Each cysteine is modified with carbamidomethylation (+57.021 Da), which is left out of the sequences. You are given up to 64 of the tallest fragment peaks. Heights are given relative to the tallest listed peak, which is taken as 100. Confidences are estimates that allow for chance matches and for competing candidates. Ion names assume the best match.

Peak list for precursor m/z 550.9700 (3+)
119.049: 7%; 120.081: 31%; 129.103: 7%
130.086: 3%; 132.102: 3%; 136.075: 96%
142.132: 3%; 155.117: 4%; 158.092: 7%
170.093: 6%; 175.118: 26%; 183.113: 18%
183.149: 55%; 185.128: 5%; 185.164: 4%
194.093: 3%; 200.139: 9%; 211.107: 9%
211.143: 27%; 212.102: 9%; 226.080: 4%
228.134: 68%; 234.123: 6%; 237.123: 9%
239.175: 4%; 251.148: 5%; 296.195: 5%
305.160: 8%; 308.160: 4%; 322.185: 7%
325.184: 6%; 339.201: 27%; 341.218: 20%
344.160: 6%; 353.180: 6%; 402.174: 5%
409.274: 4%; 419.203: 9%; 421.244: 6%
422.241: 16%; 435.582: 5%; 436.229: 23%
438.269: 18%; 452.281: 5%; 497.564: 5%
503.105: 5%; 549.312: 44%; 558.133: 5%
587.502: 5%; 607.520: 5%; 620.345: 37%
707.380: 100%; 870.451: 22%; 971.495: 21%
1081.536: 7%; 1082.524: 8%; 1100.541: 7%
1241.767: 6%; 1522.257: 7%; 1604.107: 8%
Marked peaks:
| m/z | ion |
|---|---|
| 120.081 | F immonium |
| 136.075 | Y immonium |
| 158.092 | y1-NH3 |
| 175.118 | y1 |
| 183.149 | int. LP-CO |
| 185.128 | int. AL |
| 200.139 | a2 |
| 211.107 | b2-NH3 |
| 211.143 | int. LP |
| 228.134 | b2 |
| 305.160 | y2-NH3 |
| 322.185 | y2 |
| 325.184 | int. NLP |
| 339.201 | int. PIQ |
| 341.218 | b3 |
| 419.203 | y3-NH3 |
| 421.244 | b4-NH3 |
| 436.229 | y3 |
| 438.269 | b4 |
| 549.312 | y4 |
| 620.345 | y5 |
| 707.380 | y6 |
| 870.451 | y7 |
| 971.495 | y8 |
| 1081.536 | y9-H2O |
| 1082.524 | y9-NH3 |
Potential peptides:
  INLPIQTYSALNFR isolated at M+1: 85%
  something else: 15%
Formula: C76H120N20O21; Calculated mass: 1648.8937 Da; Intensity explained: 77%; Backbone bonds with an ion: 11 of 13; Protein: Desmin (DES, P17661); Position in protein: 416-429

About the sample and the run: The sample comes from Homo sapiens. Cleavage enzyme: trypsin. The spectra were recorded with HCD fragmentation.